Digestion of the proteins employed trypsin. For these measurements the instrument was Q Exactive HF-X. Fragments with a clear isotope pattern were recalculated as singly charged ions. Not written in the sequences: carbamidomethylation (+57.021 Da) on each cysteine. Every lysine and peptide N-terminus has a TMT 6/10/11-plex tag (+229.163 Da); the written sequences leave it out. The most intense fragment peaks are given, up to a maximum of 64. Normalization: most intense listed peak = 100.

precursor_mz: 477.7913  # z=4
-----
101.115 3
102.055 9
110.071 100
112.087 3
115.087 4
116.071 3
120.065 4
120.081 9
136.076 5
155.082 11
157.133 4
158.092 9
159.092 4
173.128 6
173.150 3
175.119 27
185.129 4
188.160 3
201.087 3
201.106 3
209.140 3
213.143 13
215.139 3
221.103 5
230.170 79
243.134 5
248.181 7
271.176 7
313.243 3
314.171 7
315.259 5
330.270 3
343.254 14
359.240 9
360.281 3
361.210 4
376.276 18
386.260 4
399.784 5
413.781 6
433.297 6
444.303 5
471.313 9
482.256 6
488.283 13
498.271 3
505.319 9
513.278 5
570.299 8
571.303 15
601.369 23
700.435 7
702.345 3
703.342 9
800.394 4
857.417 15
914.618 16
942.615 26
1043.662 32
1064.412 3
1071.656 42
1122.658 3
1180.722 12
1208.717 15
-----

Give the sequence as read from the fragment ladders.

The neutral mass of the precursor (m/z 477.7913, 4+) is 1907.136 Da.

y ions in order from the C-terminus, measured from water plus a proton (19.018):
y1 175.119: +156.101 = R
y3 359.240: +184.121 = possibly A + L/I (order not shown)
y4 488.283: +129.043 = E
y5 601.369: +113.086 = L/I
y6 700.435: +99.066 = V
Last y ion to MH+: 1207.71 = an open gap

b ladder, read from the N-terminal end, beginning with a proton (1.007):
b1 343.254: +342.247 = L/I with the terminal +229.16
b2 471.313: +128.059 = Q
b4 942.615: +471.302 = possibly K(+229.16) + N (order not shown)
b5 1071.656: +129.041 = E
b6 1208.717: +137.061 = H

What the steps support is LQ(471.302 Da)EHVLE(184.121 Da)R; they leave the rest open. Read L as L or I.

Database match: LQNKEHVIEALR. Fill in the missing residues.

471.302 Da is NK(+229.16), whose residues add up to 471.301.
184.121 Da is AL, whose residues add up to 184.121.
The peptide's calculated mass is 1907.136 Da.

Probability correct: 99%
Peak identities: [(175.12, "y1"), (359.24, "y3"), (488.28, "y4"), (601.37, "y5"), (700.44, "y6"), (343.25, "b1"), (471.31, "b2"), (942.62, "b4"), (1071.66, "b5"), (1208.72, "b6"), (158.09, "y1-NH3"), (271.18, "y2-NH3"), (315.26, "a1"), (914.62, "a4"), (1043.66, "a5"), (1180.72, "a6"), (157.13, "internal-AL-CO"), (185.13, "internal-AL"), (201.09, "internal-EA"), (215.14, "internal-IE-CO"), (243.13, "internal-IE"), (314.17, "internal-IEA"), (102.06, "imm. E"), (110.07, "imm. H"), (112.09, "imm. R-NH3"), (230.17, "tag ion")]